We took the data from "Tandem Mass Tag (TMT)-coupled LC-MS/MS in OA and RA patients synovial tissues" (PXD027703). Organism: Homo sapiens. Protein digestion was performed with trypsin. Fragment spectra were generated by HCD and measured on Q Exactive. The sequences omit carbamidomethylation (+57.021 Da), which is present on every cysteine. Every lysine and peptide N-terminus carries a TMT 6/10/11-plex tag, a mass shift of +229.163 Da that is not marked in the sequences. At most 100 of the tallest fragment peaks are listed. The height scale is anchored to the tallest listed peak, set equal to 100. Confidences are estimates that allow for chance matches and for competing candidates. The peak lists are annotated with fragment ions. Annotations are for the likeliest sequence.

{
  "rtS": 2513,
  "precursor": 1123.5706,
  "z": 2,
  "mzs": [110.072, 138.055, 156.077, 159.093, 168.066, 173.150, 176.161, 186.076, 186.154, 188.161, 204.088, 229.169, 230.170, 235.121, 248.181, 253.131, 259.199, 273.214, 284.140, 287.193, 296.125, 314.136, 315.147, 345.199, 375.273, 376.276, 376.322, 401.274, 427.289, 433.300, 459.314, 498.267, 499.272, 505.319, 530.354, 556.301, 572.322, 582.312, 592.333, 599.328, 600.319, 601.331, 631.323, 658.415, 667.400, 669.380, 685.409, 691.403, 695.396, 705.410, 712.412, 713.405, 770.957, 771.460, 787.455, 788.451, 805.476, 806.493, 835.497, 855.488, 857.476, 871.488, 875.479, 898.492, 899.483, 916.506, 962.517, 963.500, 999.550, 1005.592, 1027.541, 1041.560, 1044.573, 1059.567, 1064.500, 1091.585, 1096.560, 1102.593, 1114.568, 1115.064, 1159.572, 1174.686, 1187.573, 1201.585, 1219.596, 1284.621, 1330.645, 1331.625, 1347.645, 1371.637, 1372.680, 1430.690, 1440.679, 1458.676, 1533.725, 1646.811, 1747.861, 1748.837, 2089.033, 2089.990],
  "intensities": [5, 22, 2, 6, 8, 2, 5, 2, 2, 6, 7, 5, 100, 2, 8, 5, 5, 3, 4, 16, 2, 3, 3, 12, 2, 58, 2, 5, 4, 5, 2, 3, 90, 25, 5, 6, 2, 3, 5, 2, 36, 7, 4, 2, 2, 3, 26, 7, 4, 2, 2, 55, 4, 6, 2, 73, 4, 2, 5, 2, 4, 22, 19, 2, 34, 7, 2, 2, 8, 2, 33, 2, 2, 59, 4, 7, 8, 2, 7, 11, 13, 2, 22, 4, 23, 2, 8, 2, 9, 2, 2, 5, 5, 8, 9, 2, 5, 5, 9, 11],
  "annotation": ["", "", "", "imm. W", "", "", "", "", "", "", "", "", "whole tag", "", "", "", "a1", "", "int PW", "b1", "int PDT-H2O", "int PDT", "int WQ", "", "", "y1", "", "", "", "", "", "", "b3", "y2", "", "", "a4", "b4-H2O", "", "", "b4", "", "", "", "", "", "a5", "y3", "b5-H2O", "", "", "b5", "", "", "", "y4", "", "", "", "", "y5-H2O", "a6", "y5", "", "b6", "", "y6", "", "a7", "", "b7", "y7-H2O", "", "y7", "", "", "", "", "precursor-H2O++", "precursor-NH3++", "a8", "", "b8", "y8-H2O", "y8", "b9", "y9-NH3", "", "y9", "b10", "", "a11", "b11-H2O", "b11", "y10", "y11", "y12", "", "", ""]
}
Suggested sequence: GPDTLWQCPSSPWEK
Est. probability: 99%
Modified residues: only the fixed ones | Molecular formula: C96[13C]8H154N22[15N]2O29S | Precursor error: +1.0 ppm | Matched intensity: 77% | Cleavages seen: 13 of 14 | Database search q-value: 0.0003 | Protein match: Scavenger receptor cysteine-rich type 1 protein M130 (CD163, Q86VB7) | Residues: 898-912 | Organism: Homo sapiens | Order not shown by the fragments: P2-D3